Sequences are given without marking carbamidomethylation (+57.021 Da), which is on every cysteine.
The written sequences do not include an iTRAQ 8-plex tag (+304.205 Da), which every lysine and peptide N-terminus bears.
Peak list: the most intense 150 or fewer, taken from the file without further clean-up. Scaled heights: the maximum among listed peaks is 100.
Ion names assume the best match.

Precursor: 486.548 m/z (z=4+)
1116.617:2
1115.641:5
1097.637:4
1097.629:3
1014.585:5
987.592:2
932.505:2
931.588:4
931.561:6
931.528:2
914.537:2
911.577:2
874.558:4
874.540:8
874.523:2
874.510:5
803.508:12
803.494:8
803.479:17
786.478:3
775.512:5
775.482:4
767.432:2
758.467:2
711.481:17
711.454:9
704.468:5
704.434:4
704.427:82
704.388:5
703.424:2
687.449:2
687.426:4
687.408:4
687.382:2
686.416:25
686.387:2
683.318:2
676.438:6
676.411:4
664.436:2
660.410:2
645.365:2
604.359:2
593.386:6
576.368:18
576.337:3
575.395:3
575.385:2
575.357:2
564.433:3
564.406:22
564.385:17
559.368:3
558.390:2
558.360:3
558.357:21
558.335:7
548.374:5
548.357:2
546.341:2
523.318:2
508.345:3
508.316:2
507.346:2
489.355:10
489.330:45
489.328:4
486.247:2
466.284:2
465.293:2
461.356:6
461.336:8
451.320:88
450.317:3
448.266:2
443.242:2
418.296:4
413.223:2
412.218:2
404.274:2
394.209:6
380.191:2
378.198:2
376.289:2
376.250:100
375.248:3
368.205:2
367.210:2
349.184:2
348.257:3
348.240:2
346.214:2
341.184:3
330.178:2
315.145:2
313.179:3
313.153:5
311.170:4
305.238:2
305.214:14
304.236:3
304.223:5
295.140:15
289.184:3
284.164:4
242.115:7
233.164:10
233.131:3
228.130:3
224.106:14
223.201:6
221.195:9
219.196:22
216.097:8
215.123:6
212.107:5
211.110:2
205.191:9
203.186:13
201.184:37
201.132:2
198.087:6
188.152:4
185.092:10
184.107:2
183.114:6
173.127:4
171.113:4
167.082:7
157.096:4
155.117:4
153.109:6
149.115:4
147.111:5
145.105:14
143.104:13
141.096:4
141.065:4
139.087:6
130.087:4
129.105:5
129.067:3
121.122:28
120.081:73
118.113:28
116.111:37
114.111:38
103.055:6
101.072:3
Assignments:
101.07	imm(Q)
114.11	reporter
116.11	reporter
118.11	reporter
121.12	reporter
129.07	int. AG
171.11	int. VA
198.09	int. SQ-H2O
216.10	int. SQ
305.21	whole tag
348.26	a1
376.25	b1
451.32	y1
461.34	a2
489.33	b2
548.37	a3
558.36	b3-H2O
564.41	y2
576.37	b3
686.42	b4-H2O
687.41	b4-NH3
704.43	b4
711.48	y3
775.48	y12-H2O 2+
786.48	b5-NH3
803.49	b5
874.54	b6
911.58	y5
914.54	b7-NH3
931.56	b7
1014.59	b8-H2O
1115.64	b9-H2O
1116.62	b9-NH3
Peptide matches:
  ALSQVAGTTVFLK 0.99
PTMs: only the fixed ones | Calculated monoisotopic mass: 1942.1713 Da | Explained intensity: 50% | Bonds covered: 11 of 12 | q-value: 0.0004 | Organism: Felis catus

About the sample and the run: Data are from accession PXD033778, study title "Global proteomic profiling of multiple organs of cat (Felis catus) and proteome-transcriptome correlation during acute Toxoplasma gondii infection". The specimen is from Felis catus. Experimental condition: time: 7 days post-infection. The proteins underwent trypsin digestion. MS/MS acquired on TripleTOF 5600.